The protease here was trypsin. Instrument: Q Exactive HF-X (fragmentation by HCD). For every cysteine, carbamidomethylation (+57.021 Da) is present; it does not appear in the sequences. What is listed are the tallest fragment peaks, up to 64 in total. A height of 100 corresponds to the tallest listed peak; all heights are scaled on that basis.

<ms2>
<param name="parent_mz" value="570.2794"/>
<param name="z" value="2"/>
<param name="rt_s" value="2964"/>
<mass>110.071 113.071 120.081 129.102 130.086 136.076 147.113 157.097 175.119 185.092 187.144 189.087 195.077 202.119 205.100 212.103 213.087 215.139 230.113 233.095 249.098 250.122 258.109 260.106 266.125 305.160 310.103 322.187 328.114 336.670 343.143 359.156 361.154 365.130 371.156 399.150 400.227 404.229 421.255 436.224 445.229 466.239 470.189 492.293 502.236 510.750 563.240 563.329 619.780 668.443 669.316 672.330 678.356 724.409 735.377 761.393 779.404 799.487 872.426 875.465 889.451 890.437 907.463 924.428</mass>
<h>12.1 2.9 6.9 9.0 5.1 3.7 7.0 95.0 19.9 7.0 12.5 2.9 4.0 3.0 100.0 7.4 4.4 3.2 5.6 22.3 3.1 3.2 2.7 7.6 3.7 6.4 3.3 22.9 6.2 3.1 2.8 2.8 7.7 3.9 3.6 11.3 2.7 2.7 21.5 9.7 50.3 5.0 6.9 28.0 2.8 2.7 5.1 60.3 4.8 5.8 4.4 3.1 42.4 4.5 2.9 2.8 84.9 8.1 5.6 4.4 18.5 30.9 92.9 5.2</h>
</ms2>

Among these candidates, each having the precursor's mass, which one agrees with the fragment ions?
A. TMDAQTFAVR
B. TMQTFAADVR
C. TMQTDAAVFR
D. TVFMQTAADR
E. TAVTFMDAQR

It is C, TMQTDAAVFR.

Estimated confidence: 0.99
Fragment assignments: [(175.119, "y(1)"), (322.187, "y(2)"), (421.255, "y(3)"), (492.293, "y(4)"), (563.329, "y(5)"), (678.356, "y(6)"), (779.404, "y(7)"), (907.463, "y(8)"), (233.095, "b(2)"), (361.154, "b(3)"), (305.160, "y(2)-17"), (404.229, "y(3)-17"), (761.393, "y(7)-18"), (889.451, "y(8)-18"), (890.437, "y(8)-17"), (445.229, "y(8)-18^2"), (510.750, "y(9)-18^2"), (343.143, "b(3)-18"), (205.100, "a(2)"), (202.119, "internal-QT-28"), (212.103, "internal-QT-18"), (230.113, "internal-QT"), (258.109, "internal-DAA"), (260.106, "internal-MQ"), (359.156, "internal-TDAA"), (120.081, "F immonium")]